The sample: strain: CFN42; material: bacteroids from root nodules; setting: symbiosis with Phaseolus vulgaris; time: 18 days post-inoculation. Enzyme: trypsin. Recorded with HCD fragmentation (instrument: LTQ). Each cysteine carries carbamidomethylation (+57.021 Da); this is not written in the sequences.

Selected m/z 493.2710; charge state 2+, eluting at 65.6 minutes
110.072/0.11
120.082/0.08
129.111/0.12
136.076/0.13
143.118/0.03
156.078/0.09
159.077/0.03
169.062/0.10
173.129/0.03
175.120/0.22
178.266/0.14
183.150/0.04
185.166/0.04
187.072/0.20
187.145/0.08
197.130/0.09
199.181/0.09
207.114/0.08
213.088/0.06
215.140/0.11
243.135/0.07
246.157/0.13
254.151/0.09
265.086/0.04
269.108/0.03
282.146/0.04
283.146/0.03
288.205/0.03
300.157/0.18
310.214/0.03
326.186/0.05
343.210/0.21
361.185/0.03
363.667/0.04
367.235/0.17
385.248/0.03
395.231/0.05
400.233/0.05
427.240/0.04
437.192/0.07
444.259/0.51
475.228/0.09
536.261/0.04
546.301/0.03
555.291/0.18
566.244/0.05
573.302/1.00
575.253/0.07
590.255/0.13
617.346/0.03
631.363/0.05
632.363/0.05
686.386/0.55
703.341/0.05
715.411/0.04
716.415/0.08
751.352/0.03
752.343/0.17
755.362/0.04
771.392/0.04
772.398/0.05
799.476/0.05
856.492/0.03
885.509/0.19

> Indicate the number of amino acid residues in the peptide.
Number of residues: 9.

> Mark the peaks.
y5	573.302
y6	686.386
y4	444.259
y1	175.120
y3	343.210
b2	187.072
b3	300.157
y5-H2O	555.291
y2	246.157
internal-IE-CO	215.140
b2-H2O	169.062
internal-IE	243.135
b4-H2O	395.231
y3-NH3	326.186
y7	799.476
b3-H2O	282.146
a2	159.077
y8	856.492

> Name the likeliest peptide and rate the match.
EGLIETPAR
Probability correct: 99%

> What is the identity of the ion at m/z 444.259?
The ion y4 gives the peak at m/z 444.259; it corresponds to the last 4 residues (TPAR), charge 1+.

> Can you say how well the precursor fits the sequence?
Since the calculated m/z is 493.2693, the error works out to +3.5 ppm.